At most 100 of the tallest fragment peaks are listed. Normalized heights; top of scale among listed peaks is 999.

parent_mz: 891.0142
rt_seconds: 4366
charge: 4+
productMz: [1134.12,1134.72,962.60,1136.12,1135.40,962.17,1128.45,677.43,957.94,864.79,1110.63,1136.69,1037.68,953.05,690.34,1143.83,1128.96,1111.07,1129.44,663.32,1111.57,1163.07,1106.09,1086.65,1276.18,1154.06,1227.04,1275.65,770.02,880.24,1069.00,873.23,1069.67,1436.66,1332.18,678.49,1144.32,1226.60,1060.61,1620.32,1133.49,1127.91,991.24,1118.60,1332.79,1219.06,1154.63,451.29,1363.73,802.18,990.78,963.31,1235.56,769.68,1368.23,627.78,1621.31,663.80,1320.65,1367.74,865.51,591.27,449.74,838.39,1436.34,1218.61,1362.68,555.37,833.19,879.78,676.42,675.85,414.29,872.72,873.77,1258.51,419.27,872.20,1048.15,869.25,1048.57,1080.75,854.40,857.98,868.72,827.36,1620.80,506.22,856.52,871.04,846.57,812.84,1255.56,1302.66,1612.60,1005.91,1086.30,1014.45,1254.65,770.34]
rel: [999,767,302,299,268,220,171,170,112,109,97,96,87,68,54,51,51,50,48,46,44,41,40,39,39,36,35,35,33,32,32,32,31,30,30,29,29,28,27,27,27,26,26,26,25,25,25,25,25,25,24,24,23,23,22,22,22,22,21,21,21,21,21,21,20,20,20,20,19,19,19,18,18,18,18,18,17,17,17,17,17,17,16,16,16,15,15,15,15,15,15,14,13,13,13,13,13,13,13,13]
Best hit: [TMTpro]-NTAVHALNEAVGFRPETVIQK[TMTpro]PEK[TMTpro] (very high, 99%)
Modifications: a TMTpro tag on the N-terminus, a TMTpro tag on K21 and a TMTpro tag on K24
Chemical formula: C141[13C]21H265N37[15N]6O45
Theoretical neutral mass: 3560.0296 Da
Precursor mass error: -0.5 ppm
Intensity explained: 18%
Backbone bonds with an ion: 9 of 23
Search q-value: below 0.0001
Neutral mass: 3560.028 Da
Stretches of unproven order: N1-A3, N8-A10, V11-V18, I19-K21, P22-E23
Explained peaks: y1 +K[TMTpro] at 451.29, y3 +PE at 677.43, y14++ at 1118.60, y17++ +NEA at 1275.65, y18++ +L at 1332.18, y19++ +A at 1367.74, y20+++ +H at 957.94, b3 +[TMTpro]-NTA at 591.27, b4 +V at 690.34, b18++ at 1106.09, b21+++ +IQK[TMTpro] at 962.60, b23+++ +PE at 1037.68, y14-NH3++ at 1110.63, y3 13C at 678.49

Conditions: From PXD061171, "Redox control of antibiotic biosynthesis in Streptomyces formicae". The sample derives from Streptomyces formicae. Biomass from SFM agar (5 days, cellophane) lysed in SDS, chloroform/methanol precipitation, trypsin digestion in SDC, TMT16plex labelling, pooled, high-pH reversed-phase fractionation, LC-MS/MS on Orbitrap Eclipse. Experimental condition: material: whole-cell biomass; medium: SFM agar; time: 5 days growth. Protease for the digest: trypsin. Mass spectrometer: Orbitrap Eclipse. Fragmentation method: CID. Fragment masses are of low resolution, good to about 0.5 m/z.